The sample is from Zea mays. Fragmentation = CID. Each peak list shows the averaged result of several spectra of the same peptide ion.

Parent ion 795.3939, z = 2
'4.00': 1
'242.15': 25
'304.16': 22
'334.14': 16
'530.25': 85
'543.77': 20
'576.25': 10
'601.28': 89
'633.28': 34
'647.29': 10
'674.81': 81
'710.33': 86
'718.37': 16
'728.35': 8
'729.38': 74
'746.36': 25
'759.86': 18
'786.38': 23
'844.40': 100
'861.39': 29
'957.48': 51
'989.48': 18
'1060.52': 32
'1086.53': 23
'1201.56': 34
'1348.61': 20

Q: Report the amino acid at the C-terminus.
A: R, that is, arginine.

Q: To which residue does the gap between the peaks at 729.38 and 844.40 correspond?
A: It works out to 115.02, which fits aspartate (D) (residue mass 115.03).

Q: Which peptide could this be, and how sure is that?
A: AVAFDEIDKAPEER (very high)

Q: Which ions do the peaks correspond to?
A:
mz,ion
242.15,b3
304.16,y2
334.14,int AFD
530.25,y4
543.77,y9++
601.28,y5
633.28,b6
674.81,y11++
710.33,y12++
718.37,a7
728.35,b7-H2O
729.38,y6
746.36,b7
759.86,y13++
786.38,prec-H2O++
844.40,y7
861.39,b8
957.48,y8
989.48,b9
1060.52,b10
1086.53,y9
1201.56,y10
1348.61,y11

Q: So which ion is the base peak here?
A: Peak m/z 844.40 -> y7: the last 7 residues (DKAPEER), charge 1+.

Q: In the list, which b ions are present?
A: b3, b6, b7, b8, b9 and b10.

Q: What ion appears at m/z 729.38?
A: m/z 729.38 represents y6, namely the last 6 residues (KAPEER), charge 1+.

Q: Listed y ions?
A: y2, y4, y5, y6, y7, y8, y9, y10, y11, y12 and y13.